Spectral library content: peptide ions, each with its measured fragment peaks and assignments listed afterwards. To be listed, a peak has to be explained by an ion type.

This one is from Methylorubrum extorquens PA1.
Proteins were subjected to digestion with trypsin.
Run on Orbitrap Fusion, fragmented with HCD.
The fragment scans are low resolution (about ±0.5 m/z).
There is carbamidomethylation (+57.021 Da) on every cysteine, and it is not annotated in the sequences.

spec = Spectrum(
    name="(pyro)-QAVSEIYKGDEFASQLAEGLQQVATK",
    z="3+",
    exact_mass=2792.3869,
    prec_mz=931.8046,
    peak_list=[(120.18,73,"imm(F)"),(147.20,30,"y1"),(248.08,62,"y2"),(282.26,33,"b3"),(319.24,89,"y3"),(418.23,40,"y4"),(498.25,27,"b5"),(546.26,33,"y5"),(602.55,33,"b11++"),(611.42,37,"b6"),(674.43,22,"y6"),(676.16,67,"b12++"),(711.75,85,"b13++"),(745.96,33,"b14-H2O++"),(755.02,37,"b14++"),(844.57,95,"y8"),(845.56,39,"y8 isotope"),(875.76,55,"b16++"),(973.75,78,"y9"),(974.69,40,"y9 isotope"),(1044.62,100,"y10"),(1045.68,48,"y10 isotope"),(1139.58,21,"y21-H2O++ or y11-H2O"),(1203.66,65,"b11"),(1204.63,51,"b11 isotope")]
)
Estimated probability: 99%

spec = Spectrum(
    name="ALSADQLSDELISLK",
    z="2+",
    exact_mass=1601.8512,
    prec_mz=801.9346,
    peak_list=[(129.16,25,"y1-H2O"),(157.17,73,"a2"),(185.11,69,"b2"),(244.12,21,"a3"),(254.17,33,"b3-H2O"),(272.11,73,"b3"),(315.18,21,"a4"),(347.15,100,"y3"),(458.25,21,"b5"),(460.26,30,"y4"),(564.37,18,"y10-H2O++"),(586.11,33,"b6"),(702.37,29,"y6"),(904.51,82,"y8"),(1017.70,52,"y9"),(1145.79,22,"y10")]
)
Estimated probability: 99%

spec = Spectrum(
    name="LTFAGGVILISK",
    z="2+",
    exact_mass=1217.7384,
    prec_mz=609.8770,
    peak_list=[(120.12,91,"imm(F)"),(129.22,25,"y1-H2O"),(187.20,73,"a2"),(197.28,47,"b2-H2O"),(215.27,40,"b2"),(347.25,34,"y3"),(460.43,30,"y4"),(573.35,35,"y5"),(786.56,100,"y8"),(787.62,24,"y8 isotope"),(857.63,61,"y9"),(1004.69,83,"y10"),(1005.84,27,"y10 isotope")]
)
Estimated probability: 99%

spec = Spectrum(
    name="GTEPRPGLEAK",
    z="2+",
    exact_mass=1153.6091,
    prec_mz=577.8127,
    peak_list=[(129.23,43,"y1-H2O"),(147.16,37,"y1"),(200.27,22,"y2-H2O"),(218.08,88,"y2"),(347.36,24,"y3"),(434.38,87,"y8++"),(498.95,17,"y9++"),(568.64,44,"p-H2O++"),(867.67,30,"y8"),(937.55,100,"b9"),(938.48,27,"b9 isotope"),(1008.54,32,"b10")]
)
Estimated probability: 99%